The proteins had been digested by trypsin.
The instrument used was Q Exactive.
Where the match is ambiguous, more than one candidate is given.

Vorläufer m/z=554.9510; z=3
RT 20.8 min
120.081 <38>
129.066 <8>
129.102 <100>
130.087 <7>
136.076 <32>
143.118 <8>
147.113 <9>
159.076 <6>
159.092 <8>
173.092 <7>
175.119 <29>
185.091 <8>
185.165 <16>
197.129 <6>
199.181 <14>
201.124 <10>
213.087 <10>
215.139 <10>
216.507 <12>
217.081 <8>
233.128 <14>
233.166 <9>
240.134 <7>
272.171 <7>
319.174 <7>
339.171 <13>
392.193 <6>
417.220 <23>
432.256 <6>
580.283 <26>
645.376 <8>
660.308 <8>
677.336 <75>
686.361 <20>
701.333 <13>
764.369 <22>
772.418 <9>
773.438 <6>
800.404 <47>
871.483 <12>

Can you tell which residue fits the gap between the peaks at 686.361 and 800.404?
With a residue mass of 114.043, asparagine (N) matches the gap of 114.043.

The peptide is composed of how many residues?
Length: 15 residues.

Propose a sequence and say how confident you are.
VFRGPENVSPYGGQR (0.99)

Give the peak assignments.
175.119 [y(1)], 417.220 [y(4)], 580.283 [y(5)], 677.336 [y(6)], 339.171 [y(6)++], 764.369 [y(7)], 686.361 [b(6)], 800.404 [b(7)], 660.308 [y(6)-NH3], 392.193 [b(7)-NH3++], 185.091 [internal SP], 120.081 [imm(F)], 136.076 [imm(Y)]